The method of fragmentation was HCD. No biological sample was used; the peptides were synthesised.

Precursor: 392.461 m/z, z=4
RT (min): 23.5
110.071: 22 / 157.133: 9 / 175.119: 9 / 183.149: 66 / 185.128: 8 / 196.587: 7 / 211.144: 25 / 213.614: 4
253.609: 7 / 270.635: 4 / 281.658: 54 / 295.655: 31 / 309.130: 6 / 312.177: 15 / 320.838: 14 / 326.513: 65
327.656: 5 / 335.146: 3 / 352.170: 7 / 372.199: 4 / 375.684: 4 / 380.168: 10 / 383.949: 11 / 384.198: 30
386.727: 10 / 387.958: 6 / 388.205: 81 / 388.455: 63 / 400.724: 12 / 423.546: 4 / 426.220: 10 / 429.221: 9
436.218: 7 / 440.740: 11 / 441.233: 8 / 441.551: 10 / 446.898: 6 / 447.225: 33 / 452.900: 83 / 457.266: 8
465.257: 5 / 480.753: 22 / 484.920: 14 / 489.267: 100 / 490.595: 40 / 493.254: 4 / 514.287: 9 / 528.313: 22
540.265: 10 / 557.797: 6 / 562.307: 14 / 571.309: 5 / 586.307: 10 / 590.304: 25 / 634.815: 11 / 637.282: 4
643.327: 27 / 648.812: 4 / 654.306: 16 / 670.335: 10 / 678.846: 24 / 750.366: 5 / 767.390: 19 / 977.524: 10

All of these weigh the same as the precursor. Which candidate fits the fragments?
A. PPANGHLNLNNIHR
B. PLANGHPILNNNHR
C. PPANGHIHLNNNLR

Result: B, PLANGHPILNNNHR. For the b and y ions, the match counts are 4 for A, 29 for B and 3 for C.

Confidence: 99%
Fragment assignments: y1 (175.119) | y2 (312.177) | y3 (426.220) | y3++ (213.614) | y4 (540.265) | y4++ (270.635) | y5 (654.306) | y5++ (327.656) | y6 (767.390) | y6++ (384.198) | y7++ (440.740) | y8 (977.524) | y8++ (489.267) | y8+++ (326.513) | y9++ (557.797) | y9+++ (372.199) | y10++ (586.307) | y11++ (643.327) | y11+++ (429.221) | y12++ (678.846) | y12+++ (452.900) | y13+++ (490.595) | b2 (211.144) | b6 (590.304) | b6++ (295.655) | b8++ (400.724) | b9++ (457.266) | b10++ (514.287) | b11++ (571.309) | y5-NH3 (637.282) | y6-NH3 (750.366) | y6-NH3++ (375.684) | y8-NH3++ (480.753) | y11-NH3++ (634.815) | b5-NH3 (436.218) | b7-NH3 (670.335) | b11-H2O++ (562.307) | a2 (183.149) | p-H2O++++ (387.958) | p-NH3++++ (388.205) | internal LA-CO (157.133) | internal LA (185.128) | internal NGH (309.130) | internal ANGH (380.168) | imm H (110.071) | p-NH3++++ iso1 (388.455)